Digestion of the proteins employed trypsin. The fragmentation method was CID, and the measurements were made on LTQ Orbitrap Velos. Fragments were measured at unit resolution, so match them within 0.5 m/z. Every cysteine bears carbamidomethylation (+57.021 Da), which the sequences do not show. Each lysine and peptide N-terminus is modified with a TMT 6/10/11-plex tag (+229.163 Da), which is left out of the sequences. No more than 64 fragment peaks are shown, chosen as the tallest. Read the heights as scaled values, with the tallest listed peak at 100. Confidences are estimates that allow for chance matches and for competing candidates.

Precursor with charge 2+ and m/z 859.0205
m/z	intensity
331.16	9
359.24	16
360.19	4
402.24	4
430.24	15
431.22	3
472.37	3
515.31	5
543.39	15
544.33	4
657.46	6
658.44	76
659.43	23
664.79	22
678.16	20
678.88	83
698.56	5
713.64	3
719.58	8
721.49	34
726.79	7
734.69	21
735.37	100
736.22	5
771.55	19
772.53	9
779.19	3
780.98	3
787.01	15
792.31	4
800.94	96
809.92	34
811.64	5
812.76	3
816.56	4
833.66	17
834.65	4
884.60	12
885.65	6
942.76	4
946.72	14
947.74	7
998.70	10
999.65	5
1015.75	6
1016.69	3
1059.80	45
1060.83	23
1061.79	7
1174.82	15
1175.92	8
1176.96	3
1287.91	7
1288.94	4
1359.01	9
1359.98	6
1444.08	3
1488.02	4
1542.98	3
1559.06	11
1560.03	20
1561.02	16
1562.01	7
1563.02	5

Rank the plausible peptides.
EALDLLNKLMV (confidence 99%)

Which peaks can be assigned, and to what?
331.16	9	a1
359.24	16	b1
360.19	4	b1 13C
402.24	4	a2
430.24	15	b2
431.22	3	b2 13C
472.37	3	n/a
515.31	5	a3
543.39	15	b3
544.33	4	b3 13C
657.46	6	n/a
658.44	76	b4
659.43	23	b4 13C
664.79	22	n/a
678.16	20	n/a
678.88	83	b8²⁺
698.56	5	n/a
713.64	3	n/a
719.58	8	y4
721.49	34	n/a
726.79	7	n/a
734.69	21	n/a
735.37	100	b9²⁺
736.22	5	n/a
771.55	19	b5
772.53	9	b5 13C
779.19	3	n/a
780.98	3	n/a
787.01	15	n/a
792.31	4	n/a
800.94	96	b10²⁺
809.92	34	n/a
811.64	5	n/a
812.76	3	n/a
816.56	4	y5-NH3
833.66	17	y5
834.65	4	y5 13C
884.60	12	b6
885.65	6	b6 13C
942.76	4	n/a
946.72	14	y6
947.74	7	y6 13C
998.70	10	b7
999.65	5	b7 13C
1015.75	6	n/a
1016.69	3	n/a
1059.80	45	y7
1060.83	23	y7 13C
1061.79	7	n/a
1174.82	15	y8
1175.92	8	y8 13C
1176.96	3	n/a
1287.91	7	y9
1288.94	4	y9 13C
1359.01	9	y10
1359.98	6	y10 13C
1444.08	3	n/a
1488.02	4	n/a
1542.98	3	n/a
1559.06	11	n/a
1560.03	20	n/a
1561.02	16	n/a
1562.01	7	n/a
1563.02	5	n/a

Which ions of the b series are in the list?
b1, b2, b3, b4, b5, b6, b7, b8, b9 and b10.

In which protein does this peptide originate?
Uncharacterized protein (PECAL_2P03580, A0A8J2S851), residues 559 to 569.